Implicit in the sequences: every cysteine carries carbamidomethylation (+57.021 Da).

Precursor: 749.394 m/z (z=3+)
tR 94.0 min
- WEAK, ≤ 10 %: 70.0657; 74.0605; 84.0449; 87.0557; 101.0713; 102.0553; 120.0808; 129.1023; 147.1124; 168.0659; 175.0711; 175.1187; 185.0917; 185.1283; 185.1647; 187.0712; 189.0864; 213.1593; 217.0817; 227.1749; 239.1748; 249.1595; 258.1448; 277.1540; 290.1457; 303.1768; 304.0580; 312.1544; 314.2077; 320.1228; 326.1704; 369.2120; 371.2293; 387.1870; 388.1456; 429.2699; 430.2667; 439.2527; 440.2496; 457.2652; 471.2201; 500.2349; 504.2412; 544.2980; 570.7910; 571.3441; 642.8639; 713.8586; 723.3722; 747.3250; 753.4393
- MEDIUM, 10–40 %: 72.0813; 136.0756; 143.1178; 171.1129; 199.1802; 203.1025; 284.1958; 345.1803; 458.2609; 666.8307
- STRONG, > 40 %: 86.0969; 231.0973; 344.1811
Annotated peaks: 175.1187 = y1 +R | 303.1768 = y2 +Q | 666.8307 = y12^2 | 723.3722 = y13^2 +I | 231.0973 = b2 +TE | 344.1811 = b3 +L | 457.2652 = b4 +L | 544.2980 = b5 +S | 326.1704 = b3-H2O | 74.0605 = a1 | 203.1025 = a2 | 429.2699 = a4 | 143.1178 = int(GL-CO) | 171.1129 = int(GL) | 175.0711 = int(SS) | 187.0712 = int(AD) | 199.1802 = int(LL-CO) | 227.1749 = int(LL) | 258.1448 = int(KE) | 284.1958 = int(GLI) | 314.2077 = int(LLS) | 371.2293 = int(SGLI) | 439.2527 = int(LIPD) | 70.0657 = immonium P | 72.0813 = immonium V | 84.0449 = immonium E-H2O | 86.0969 = immonium L/I | 101.0713 = immonium Q | 102.0553 = immonium E | 120.0808 = immonium F
Top hit: TELLSSGLIPDGADKEAFVQR (fairly high)
PTMs: none; Elemental formula: C98H160N26O34; Calculated monoisotopic mass: 2245.1590 Da; Taxon: Cryptococcus neoformans; Measured neutral mass: 2245.160 Da; Residues the ladder does not order: T1-E2, S6-L8, P10-V19

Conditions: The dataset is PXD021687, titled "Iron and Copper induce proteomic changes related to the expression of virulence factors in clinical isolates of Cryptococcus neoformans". Species of origin: Cryptococcus neoformans VNI. Sample conditions: strain: clinical isolate 2807 (VNI); material: cytoplasmic protein extract of yeast cells; medium: minimal medium. Digestion enzyme: trypsin. MS/MS acquired on Q Exactive HF.